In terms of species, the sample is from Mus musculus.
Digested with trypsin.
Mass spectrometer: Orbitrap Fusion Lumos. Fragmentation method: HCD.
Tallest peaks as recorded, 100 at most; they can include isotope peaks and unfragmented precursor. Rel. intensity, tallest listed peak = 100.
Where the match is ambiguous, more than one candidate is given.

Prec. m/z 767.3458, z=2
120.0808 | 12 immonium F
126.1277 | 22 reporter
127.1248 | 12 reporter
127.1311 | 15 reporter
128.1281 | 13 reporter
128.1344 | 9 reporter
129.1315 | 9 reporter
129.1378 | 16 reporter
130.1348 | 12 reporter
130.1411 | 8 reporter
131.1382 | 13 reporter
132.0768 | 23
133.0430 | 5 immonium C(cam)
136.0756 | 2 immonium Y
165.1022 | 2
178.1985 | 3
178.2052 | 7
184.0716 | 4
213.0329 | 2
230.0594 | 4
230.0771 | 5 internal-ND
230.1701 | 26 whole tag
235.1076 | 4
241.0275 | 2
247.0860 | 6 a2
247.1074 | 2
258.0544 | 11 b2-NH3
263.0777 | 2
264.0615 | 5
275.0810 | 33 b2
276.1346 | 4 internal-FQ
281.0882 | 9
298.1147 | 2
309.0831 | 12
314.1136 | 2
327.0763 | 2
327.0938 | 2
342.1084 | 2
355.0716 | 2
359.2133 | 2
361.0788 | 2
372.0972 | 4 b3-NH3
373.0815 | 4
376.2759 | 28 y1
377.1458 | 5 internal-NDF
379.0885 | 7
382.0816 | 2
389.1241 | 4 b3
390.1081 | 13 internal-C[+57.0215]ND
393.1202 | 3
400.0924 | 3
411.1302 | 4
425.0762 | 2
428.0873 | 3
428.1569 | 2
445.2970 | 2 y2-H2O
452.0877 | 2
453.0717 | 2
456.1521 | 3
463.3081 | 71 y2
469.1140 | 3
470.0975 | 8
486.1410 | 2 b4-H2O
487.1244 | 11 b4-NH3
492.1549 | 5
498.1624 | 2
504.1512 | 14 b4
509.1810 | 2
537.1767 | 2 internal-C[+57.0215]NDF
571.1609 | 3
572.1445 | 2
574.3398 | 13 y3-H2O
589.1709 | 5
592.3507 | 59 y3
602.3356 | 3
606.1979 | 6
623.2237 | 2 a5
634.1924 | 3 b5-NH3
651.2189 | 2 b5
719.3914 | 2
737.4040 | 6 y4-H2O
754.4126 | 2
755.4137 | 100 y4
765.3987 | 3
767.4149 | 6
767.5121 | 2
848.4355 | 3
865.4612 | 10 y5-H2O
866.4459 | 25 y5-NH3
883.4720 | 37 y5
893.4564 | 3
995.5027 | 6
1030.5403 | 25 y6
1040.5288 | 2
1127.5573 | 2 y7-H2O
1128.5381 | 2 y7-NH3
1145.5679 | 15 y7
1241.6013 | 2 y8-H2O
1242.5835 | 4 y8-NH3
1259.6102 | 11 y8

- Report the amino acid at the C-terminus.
  K, that is, lysine.

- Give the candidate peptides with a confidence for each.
  1. NC[+57.0215]NDFQYESK[+229.1629]	0.99

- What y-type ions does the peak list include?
  y1, y2, y3, y4, y5, y6, y7 and y8.

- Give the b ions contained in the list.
  b2, b3, b4 and b5.

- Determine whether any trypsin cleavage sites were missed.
  The peptide contains none.